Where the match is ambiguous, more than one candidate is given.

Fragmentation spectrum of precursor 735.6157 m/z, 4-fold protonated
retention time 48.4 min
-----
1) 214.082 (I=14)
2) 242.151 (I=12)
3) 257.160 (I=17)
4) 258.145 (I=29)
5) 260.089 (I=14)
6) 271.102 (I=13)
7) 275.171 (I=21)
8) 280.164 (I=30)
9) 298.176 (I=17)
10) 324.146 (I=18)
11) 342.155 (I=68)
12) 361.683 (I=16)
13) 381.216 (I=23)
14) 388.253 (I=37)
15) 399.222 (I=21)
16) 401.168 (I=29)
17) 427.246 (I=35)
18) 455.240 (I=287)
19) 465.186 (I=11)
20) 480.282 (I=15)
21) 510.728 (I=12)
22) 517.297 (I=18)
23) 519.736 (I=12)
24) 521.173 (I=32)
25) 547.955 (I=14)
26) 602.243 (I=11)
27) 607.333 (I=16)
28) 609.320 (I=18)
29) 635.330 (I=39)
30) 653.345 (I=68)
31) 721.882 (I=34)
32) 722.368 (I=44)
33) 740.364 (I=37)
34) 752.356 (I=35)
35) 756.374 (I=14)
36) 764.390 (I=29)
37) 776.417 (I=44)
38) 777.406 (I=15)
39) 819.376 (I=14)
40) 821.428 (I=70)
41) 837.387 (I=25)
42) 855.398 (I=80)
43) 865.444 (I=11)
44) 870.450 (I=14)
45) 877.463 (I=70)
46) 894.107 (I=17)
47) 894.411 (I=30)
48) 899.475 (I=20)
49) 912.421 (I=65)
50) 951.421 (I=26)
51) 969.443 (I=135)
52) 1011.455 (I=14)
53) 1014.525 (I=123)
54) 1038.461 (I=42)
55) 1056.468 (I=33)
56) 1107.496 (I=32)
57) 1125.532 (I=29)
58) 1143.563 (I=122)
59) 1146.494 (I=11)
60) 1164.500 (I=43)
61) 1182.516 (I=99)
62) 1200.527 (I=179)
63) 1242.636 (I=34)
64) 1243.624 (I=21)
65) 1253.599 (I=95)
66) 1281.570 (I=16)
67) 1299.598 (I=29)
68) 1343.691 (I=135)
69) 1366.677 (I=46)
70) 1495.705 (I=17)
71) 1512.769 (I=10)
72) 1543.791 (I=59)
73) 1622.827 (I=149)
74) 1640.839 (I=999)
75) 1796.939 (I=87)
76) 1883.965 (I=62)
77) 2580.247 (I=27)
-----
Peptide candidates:
1) HGFLPTSDGGSSGVPTVTVEHTTSAELQK [99%]
Mods: none
Theoretical neutral mass: 2938.4308 Da
Error: +1.0 ppm
Protein's organism: Sordaria macrospora
Precursor neutral mass: 2938.434 Da
Fragment annotation:
242.151 → internal LQ
257.160 → y2-H2O+
258.145 → y2-NH3+
260.089 → internal SDG
275.171 → y2+
280.164 → internal VPT-H2O
298.176 → internal VPT
324.146 → b3-H2O+
342.155 → b3+
361.683 → b7-H2O++
388.253 → y3+
399.222 → internal LPTS
401.168 → internal PTSD
427.246 → a4+
455.240 → b4+
517.297 → y4+
519.736 → b11-H2O++
635.330 → b6-H2O+
653.345 → b6+
721.882 → y13++
722.368 → b7-H2O+
740.364 → b7+
776.417 → y7+
837.387 → b8-H2O+
855.398 → b8+
870.450 → y16++
877.463 → y8+
894.411 → b9-H2O+
912.421 → b9+
951.421 → b10-H2O+
969.443 → b10+
1014.525 → y9+
1038.461 → b11-H2O+
1056.468 → b11+
1143.563 → y10+
1182.516 → b13-H2O+
1200.527 → b13+
1242.636 → y11+
1281.570 → b14-H2O+
1299.598 → b14+
1343.691 → y12+
1543.791 → y14+
1622.827 → y15-H2O+
1640.839 → y15+
1796.939 → y17+
1883.965 → y18+
2580.247 → y26-H2O+

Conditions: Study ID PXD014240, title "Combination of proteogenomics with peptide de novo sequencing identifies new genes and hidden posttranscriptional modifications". The sample was taken from Sordaria macrospora. Experimental condition: strain: R19027 (wild type); genotype: wild type; genome: PRJNA391581; material: mycelium; time: 7 days; medium: BMM liquid medium; method: trypsin digestion, pH 8. Digested with trypsin.